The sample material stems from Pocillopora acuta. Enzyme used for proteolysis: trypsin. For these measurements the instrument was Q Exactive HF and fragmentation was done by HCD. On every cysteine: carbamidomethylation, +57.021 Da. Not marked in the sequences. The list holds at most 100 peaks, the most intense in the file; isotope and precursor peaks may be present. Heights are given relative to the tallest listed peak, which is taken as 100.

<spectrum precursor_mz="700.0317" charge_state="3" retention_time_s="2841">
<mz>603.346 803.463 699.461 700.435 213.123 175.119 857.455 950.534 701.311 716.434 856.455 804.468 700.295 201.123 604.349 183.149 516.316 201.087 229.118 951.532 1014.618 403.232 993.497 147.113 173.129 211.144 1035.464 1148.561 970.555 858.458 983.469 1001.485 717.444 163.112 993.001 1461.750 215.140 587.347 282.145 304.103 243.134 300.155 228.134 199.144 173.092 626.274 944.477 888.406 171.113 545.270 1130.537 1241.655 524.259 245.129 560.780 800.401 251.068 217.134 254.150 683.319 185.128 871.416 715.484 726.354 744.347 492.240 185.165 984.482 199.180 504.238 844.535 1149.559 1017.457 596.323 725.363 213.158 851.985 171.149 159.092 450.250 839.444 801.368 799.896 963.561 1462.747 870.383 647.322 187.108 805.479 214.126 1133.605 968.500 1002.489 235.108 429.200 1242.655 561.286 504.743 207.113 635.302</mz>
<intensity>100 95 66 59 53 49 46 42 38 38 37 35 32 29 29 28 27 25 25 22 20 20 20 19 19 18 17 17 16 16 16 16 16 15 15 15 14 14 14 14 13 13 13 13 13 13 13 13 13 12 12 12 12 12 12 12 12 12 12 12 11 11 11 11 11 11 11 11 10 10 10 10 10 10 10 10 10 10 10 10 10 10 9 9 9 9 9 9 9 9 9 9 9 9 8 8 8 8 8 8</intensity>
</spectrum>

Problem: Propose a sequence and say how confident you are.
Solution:
1. IPFAAHGYGSFFSLSILDR, 99%

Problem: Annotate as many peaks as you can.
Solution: 603.346: y5 | 803.463: y7 | 175.119: y1 | 950.534: y8 | 716.434: y6 | 804.468: y7 isotope | 604.349: y5 isotope | 183.149: a2 | 516.316: y4 | 951.532: y8 isotope | 403.232: y3 | 993.497: y18++ isotope | 211.144: b2 | 1148.561: b11 | 983.469: b10-H2O | 1001.485: b10 | 993.001: y18++ | 1461.750: y13 | 944.477: y17++ | 1130.537: b11-H2O | 1241.655: y11 | 524.259: internal-PFAAH | 800.401: y14++ isotope | 492.240: b10-H2O++ | 1149.559: b11 isotope | 799.896: y14++ | 1462.747: y13 isotope | 1002.489: b10 isotope | 1242.655: y11 isotope

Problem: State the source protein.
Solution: Proteasome subunit beta (pdam_00008917, A0A3M6T7L2, Pocillopora damicornis), residues 86 to 104; the same sequence is also encoded elsewhere (other genes: 1).

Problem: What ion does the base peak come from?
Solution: That peak, m/z 603.346, is y5: the last 5 residues (SILDR), charge 1+.

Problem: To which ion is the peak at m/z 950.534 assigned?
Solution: m/z 950.534, ion y8, the last 8 residues (FSLSILDR), charge 1+.